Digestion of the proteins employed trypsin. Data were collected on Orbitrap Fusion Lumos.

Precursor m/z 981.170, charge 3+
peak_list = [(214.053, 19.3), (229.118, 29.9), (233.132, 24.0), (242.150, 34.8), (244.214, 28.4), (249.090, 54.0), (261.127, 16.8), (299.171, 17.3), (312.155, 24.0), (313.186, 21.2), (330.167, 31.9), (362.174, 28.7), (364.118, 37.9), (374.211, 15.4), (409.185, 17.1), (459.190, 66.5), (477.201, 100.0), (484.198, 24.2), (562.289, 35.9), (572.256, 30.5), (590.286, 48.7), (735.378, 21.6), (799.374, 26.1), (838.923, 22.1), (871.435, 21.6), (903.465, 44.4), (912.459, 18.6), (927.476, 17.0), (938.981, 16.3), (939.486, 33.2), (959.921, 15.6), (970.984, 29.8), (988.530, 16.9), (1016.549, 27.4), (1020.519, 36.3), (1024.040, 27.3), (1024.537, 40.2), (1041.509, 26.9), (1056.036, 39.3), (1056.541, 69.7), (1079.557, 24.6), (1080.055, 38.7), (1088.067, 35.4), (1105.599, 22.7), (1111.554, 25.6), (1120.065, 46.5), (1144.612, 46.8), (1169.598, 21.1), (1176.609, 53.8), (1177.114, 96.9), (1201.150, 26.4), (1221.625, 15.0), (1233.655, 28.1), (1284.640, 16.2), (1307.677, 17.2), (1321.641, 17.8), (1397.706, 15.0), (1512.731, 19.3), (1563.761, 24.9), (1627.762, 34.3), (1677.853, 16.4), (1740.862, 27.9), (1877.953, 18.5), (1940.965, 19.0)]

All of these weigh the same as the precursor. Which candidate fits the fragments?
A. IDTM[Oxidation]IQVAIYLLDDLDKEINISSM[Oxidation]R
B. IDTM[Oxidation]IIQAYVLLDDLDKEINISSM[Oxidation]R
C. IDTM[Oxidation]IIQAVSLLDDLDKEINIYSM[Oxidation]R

It is C, IDTM[Oxidation]IIQAVSLLDDLDKEINIYSM[Oxidation]R.

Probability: 99%
Peaks accounted for: 409.185: y3, 572.256: y4, 799.374: y6, 912.459: y7, 1041.509: y8, 1169.598: y9, 1284.640: y10, 1397.706: y11, 1512.731: y12, 1627.762: y13, 1740.862: y14, 927.476: y15^2, 1940.965: y16, 970.984: y16^2, 1020.519: y17^2, 1056.036: y18^2, 1120.065: y19^2, 1176.609: y20^2, 229.118: b2, 330.167: b3, 477.201: b4, 590.286: b5, 735.378: y6-CH4SO, 1105.599: y9-CH4SO, 1563.761: y13-CH4SO, 938.981: y16-CH4SO^2, 1024.040: y18-CH4SO^2, 1088.067: y19-CH4SO^2, 1111.554: y19-NH3^2, 1144.612: y20-CH4SO^2, 312.155: b3-H2O, 459.190: b4-H2O, 1177.114: b21-NH3^2, 562.289: a5, 233.132: int M[Oxidation]I-CO, 242.150: int IQ, 249.090: int TM[Oxidation], 261.127: int M[Oxidation]I, 299.171: int QAV, 313.186: int IQA, 362.174: int TM[Oxidation]I, 364.118: int DTM[Oxidation], 374.211: int M[Oxidation]II, 939.486: y16-CH4SO^2 iso1, 1024.537: y18-CH4SO^2 iso1, 1056.541: y18^2 iso1